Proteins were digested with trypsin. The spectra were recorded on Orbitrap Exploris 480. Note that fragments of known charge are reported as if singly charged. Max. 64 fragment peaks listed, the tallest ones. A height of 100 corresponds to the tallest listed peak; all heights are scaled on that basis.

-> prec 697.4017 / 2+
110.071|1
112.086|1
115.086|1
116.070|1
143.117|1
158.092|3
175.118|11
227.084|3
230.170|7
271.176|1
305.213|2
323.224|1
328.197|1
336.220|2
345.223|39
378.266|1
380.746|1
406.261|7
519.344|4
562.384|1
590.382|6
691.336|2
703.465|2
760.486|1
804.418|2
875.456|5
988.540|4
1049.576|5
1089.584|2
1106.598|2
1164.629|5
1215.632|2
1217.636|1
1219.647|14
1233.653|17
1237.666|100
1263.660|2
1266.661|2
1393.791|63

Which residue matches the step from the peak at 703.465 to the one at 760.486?
Subtraction gives 57.021, which matches the residue mass of glycine (G) (57.021).

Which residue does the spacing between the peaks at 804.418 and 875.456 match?
That is a gap of 71.038, so it matches alanine (A) (residue mass 71.037).

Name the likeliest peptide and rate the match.
(+304.21)-TIALGSSDGLR
Assignment confidence: confident, 99%

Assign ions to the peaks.
1393.791 parent, 345.223 y_3, 175.118 y_1, 406.261 b_1, 590.382 b_3, 1049.576 b_8, 875.456 y_9, 519.344 b_2, 988.540 y_10, 158.092 y_1-NH3, 804.418 y_8, 305.213 intact tag, 703.465 b_4, 691.336 y_7, 1106.598 b_9, 112.086 immonium R-NH3, 271.176 y_2-NH3, 760.486 b_5, 328.197 y_3-NH3, 378.266 a_1, 562.384 a_3